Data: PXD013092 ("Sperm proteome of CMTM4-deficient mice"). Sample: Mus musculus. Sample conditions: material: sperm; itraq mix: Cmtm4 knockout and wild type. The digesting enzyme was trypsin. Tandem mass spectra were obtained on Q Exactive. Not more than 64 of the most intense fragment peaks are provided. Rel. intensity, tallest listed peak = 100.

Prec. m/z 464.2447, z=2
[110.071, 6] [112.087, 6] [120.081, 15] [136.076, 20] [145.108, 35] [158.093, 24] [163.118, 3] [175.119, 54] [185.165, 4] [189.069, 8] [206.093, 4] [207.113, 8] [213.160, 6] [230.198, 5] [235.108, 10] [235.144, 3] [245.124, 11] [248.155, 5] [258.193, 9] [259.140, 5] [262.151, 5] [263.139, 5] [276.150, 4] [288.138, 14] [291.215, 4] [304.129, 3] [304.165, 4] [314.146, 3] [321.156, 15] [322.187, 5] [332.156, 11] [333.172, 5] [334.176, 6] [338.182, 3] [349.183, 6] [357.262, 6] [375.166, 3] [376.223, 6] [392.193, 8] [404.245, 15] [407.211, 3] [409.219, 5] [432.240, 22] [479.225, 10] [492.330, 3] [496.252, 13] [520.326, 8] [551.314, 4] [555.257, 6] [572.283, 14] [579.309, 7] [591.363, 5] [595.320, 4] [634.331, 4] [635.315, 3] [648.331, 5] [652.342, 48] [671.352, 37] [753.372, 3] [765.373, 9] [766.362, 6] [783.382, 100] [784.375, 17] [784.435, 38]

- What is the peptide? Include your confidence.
  (+144.10)-MGVFSSR (near certain)

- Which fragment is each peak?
  175.119 (y1 +R); 262.151 (y2 +S); 349.183 (y3 +S); 496.252 (y4 +F); 595.320 (y5 +V); 652.342 (y6 +G); 276.150 (b1 +(+144.10)-M); 333.172 (b2 +G); 432.240 (b3 +V); 579.309 (b4 +F); 753.372 (b6 +SS); 158.093 (y1-NH3); 245.124 (y2-NH3); 332.156 (y3-NH3); 479.225 (y4-NH3); 634.331 (y6-H2O); 635.315 (y6-NH3); 648.331 (b5-H2O); 248.155 (a1); 404.245 (a3); 551.314 (a4); 304.165 (GVF internal); 334.176 (VFS internal); 112.087 (Imm-R-NH3); 120.081 (Imm-F); 145.108 (cleaved tag)

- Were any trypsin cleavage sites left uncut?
  No missed cleavages.